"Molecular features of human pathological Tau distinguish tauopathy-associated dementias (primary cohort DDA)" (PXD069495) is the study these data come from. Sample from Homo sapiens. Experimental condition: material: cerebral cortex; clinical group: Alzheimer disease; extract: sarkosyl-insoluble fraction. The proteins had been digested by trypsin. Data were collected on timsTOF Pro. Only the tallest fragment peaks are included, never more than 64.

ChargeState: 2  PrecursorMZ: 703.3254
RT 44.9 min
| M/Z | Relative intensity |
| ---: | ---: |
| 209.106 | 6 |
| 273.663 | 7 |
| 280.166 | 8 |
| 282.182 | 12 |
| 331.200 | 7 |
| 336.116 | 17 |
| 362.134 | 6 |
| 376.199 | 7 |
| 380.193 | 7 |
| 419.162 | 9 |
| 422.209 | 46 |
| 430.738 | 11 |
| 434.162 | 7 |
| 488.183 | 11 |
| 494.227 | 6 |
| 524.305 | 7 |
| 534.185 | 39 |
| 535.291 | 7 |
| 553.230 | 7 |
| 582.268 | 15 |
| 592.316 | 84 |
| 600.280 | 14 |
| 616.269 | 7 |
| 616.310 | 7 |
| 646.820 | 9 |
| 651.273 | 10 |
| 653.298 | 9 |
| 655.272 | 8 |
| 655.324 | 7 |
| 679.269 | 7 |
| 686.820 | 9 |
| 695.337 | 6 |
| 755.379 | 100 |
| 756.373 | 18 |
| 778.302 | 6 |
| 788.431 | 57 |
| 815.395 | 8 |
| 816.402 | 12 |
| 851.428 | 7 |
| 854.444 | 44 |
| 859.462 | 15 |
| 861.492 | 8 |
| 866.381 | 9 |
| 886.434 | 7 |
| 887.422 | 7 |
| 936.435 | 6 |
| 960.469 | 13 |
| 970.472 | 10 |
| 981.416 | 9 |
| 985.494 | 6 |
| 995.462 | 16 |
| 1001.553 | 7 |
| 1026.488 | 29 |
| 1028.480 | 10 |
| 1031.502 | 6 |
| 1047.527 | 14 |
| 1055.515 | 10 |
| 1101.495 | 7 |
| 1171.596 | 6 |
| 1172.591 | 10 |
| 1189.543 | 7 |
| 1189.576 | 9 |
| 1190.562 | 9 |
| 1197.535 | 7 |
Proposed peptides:
- ESYGDVYGIC[Propionamide]TK, probability 99%
Modified residues: propionamide on C10
Calculated monoisotopic mass: 1404.6231 Da
Organism: Homo sapiens
Observed mass: 1404.636 Da
Cleavage: one end was not made by the enzyme
Stretches of unproven order: E1-S2, G4-D5, C10-K12
Identified fragments:
362.134 → b3-H2O
419.162 → b4-H2O
422.209 → y3
534.185 → b5-H2O
535.291 → y4
592.316 → y5
651.273 → b6
755.379 → y6
854.444 → y7
1026.488 → y9
1189.543 → y10